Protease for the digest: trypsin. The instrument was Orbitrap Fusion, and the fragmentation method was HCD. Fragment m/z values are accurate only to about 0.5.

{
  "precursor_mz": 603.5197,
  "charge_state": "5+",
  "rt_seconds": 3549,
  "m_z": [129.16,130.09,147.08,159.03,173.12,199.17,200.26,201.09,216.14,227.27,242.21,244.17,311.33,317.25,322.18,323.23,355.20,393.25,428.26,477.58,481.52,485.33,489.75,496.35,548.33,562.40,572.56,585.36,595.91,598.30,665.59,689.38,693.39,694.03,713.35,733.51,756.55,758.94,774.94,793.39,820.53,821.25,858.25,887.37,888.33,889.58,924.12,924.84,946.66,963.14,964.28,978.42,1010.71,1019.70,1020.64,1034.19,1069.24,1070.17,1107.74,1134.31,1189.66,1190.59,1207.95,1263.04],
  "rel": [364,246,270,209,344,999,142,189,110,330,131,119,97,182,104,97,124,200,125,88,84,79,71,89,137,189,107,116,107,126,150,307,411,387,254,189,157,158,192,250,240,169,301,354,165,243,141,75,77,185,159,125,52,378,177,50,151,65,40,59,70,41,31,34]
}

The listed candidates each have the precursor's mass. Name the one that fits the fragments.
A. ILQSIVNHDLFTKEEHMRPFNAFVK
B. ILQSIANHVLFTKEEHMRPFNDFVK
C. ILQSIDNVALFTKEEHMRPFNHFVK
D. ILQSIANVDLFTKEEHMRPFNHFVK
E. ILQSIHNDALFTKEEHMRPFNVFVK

B
Looking at matched b and y ions, we get 11 for A, 17 for B, 10 for C, 11 for D and 9 for E.

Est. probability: 0.99
Peak annotations: 199.17 a2 | 1019.70 y16^2+ | 129.16 y1-H2O | 887.37 y22^3+ | 227.27 b2 | 858.25 y21^3+ | 147.08 y1 | 713.35 y17^3+ | 889.58 y14^2+ | 820.53 y20^3+ | 393.25 y3 | 774.94 y12^2+ | 733.51 b13^2+ | 963.14 y15^2+ | 758.94 y18^3+ | 1069.24 y17^2+ | 598.30 a6 | 355.20 b3 | 1010.71 y16-H2O^2+